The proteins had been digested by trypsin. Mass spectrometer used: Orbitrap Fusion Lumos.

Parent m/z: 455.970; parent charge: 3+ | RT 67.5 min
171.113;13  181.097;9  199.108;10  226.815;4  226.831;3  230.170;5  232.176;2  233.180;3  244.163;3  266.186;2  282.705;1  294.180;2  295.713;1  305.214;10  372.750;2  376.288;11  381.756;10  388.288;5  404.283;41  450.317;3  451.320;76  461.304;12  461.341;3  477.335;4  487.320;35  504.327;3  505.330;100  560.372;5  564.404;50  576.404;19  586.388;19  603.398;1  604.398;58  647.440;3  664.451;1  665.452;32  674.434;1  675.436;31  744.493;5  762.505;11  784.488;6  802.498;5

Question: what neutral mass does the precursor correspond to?
1364.888 Da, where the mass equals 3 times (m/z − 1.00728).

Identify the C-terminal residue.
Lysine, K.

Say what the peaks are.
internal-PT-CO	171.113
internal-PT-H2O	181.097
internal-PT	199.108
y_2(2+)	282.705
cleaved tag	305.214
y_4-H2O(2+)	372.750
a_1	376.288
y_4(2+)	381.756
b_1	404.283
y_1	451.320
a_2	477.335
b_2-H2O	487.320
b_2	505.330
y_2	564.404
a_3	576.404
b_3-H2O	586.388
b_3	604.398
y_3-H2O	647.440
y_3	665.452
y_4-H2O	744.493
y_4	762.505
b_5-H2O	784.488
b_5	802.498

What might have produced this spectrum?
(tmtpro)-VTVPTLK(tmtpro)
Match confidence: near certain
Not ruled out: nothing close

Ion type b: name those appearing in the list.
b1, b2, b3 and b5.